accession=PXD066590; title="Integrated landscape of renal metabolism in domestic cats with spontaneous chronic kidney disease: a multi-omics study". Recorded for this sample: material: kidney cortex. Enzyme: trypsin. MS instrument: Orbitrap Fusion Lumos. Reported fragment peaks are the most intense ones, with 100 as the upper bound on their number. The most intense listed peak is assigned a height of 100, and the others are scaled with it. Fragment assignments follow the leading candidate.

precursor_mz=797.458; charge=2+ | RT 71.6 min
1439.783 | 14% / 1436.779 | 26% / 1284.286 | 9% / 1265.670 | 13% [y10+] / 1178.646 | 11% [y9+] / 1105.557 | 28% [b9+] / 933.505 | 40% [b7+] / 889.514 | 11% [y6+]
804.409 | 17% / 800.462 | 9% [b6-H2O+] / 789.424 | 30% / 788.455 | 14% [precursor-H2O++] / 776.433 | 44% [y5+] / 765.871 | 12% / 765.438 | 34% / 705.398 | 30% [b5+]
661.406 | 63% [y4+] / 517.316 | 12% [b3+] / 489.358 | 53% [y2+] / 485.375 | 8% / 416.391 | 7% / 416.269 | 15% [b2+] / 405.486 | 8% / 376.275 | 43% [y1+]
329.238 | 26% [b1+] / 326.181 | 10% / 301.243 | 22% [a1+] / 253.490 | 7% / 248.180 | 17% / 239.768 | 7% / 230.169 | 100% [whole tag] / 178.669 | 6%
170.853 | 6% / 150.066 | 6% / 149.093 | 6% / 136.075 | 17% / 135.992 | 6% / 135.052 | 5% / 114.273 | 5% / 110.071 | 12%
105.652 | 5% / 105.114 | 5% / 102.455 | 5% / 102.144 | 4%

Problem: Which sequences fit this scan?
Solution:
  [TMT6plex]-VSTTSIN[Deamidated]GDLK[TMT6plex] | secure, 99%